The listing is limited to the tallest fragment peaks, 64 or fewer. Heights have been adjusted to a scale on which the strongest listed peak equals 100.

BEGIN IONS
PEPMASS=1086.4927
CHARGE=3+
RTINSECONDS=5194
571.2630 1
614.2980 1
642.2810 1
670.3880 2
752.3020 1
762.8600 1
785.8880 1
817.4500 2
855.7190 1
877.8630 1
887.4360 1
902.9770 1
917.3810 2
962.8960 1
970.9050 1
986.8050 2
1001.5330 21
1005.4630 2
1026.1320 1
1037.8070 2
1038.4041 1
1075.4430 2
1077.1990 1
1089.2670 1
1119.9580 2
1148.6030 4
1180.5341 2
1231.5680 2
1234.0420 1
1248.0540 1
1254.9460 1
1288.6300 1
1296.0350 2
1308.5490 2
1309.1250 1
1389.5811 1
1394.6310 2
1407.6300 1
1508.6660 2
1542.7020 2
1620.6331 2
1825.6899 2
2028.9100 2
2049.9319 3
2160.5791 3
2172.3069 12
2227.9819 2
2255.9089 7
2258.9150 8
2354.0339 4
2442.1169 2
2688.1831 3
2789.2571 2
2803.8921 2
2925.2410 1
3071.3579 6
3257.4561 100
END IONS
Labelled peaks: 3257.46 (precursor) | 1001.53 (y10) | 3071.36 (y29) | 1148.60 (y11) | 2442.12 (y23) | 670.39 (y7) | 1231.57 (b12) | 1119.96 (b21-H2O^2) | 1394.63 (y27^2) | 817.45 (y8) | 917.38 (b18-H2O^2) | 1005.46 (y19-NH3^2) | 642.28 (b6) | 2925.24 (b28-H2O)
Rank 1: DAPWTASSSEKAPDM[Oxidation]SSSEEFPSFGAQVAPK - 90%
PTMs: oxidation on M15
Mass error: +1.7 ppm
Intensity explained: 61%
Bonds covered: 9 of 30
Species: Homo sapiens
Neutral mass: 3256.456 Da
Residues the ladder does not order: D1-A2, P3-W4, T5-A6, S9-A12, P13-E20, P22-S23, G25-K31

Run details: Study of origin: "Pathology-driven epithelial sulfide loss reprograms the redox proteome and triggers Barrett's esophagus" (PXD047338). The sample originates from Homo sapiens. The sample: material: esophageal biopsy. Proteolysis: trypsin. The experiment used timsTOF Pro 2 as its mass spectrometer.